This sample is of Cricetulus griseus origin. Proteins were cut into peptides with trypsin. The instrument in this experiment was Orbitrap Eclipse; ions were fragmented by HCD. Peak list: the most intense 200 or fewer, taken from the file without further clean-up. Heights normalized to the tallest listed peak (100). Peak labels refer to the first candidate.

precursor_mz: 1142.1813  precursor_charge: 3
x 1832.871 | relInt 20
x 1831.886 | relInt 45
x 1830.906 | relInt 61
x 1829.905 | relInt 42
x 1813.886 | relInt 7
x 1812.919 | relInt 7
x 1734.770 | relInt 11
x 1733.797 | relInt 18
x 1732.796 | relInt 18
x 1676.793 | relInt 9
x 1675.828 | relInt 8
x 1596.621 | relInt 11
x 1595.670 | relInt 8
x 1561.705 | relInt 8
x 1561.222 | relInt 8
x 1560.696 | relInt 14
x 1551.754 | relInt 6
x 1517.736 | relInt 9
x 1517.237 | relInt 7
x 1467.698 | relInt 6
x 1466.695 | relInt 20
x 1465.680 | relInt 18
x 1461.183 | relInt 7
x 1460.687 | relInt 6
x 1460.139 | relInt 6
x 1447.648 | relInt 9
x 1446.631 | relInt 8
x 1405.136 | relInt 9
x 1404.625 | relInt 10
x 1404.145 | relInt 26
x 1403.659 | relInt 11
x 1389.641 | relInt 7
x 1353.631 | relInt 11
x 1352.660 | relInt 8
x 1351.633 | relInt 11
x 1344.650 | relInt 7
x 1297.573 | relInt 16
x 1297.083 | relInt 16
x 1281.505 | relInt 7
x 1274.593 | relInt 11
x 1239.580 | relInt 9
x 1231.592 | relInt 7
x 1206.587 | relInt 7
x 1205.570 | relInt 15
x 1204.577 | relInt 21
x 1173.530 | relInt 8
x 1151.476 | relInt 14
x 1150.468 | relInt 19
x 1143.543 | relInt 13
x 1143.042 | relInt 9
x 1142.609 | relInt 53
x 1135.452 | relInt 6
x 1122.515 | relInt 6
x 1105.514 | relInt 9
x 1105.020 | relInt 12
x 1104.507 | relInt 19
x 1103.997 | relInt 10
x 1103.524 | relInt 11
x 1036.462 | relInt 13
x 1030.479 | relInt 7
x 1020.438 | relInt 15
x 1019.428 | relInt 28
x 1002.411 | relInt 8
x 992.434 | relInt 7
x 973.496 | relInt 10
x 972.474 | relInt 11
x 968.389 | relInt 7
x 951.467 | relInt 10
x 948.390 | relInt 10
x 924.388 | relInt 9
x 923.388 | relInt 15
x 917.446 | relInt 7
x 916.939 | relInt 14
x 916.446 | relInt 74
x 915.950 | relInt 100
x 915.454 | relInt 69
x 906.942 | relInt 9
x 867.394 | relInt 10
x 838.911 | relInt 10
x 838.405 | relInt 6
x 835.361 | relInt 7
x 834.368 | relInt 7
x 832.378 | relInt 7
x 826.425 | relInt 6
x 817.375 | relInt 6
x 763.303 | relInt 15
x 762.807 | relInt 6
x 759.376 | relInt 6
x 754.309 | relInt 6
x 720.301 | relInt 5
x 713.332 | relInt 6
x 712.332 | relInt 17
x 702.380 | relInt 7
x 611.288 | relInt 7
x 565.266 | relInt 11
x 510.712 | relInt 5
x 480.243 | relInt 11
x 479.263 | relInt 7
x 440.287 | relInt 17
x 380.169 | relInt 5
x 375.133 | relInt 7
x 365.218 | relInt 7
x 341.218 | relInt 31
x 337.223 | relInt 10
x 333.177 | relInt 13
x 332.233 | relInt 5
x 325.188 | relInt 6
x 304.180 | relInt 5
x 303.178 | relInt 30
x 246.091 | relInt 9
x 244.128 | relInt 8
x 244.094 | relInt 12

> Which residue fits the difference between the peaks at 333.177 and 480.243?
The step is 147.066; phenylalanine (F) has residue mass 147.068 and matches it.

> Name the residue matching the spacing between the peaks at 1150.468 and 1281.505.
The residue matching the gap of 131.037 is methionine (M), residue mass 131.040.

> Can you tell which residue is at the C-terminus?
Lysine [K].

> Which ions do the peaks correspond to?
y(3)+ +GEK 333.177, y(4)+ +F 480.243, y(5)+ +M 611.288, y(6)+ +T 712.332, y(8)+ +FL 972.474, y(9)+ +M 1103.524, y(10)+ +T 1204.577, y(11)+ +F 1351.633, y(12)+ +N 1465.680, y(14)+ +PI 1675.828, y(14)++ 838.405, y(16)+ +PG 1829.905, y(16)++ 915.454, b(8)+ 948.390, b(9)+ +A 1019.428, b(10)+ +M 1150.468, b(11)+ +M 1281.505, y(12)-H2O+ 1447.648, y(16)-NH3++ 906.942, b(9)-NH3+ 1002.411, internal PIN 325.188, internal PGPI 365.218, internal MNE 375.133, internal PGPIN 479.263, y(6)+ isotope 713.332, y(14)++ isotope 838.911, y(16)++ isotope 915.950, y(16)++ 2nd isotope 916.446, y(16)++ 3rd isotope 916.939, b(9)+ isotope 1020.438, b(10)+ isotope 1151.476, y(12)+ isotope 1466.695, y(12)+ 2nd isotope 1467.698, y(16)+ isotope 1830.906

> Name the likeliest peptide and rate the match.
NPTDEYLDAMMNEAPGPINFTMFLTMFGEK [very high, 99%]

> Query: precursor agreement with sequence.
Calculated m/z 1142.1797 implies an error of +1.4 ppm.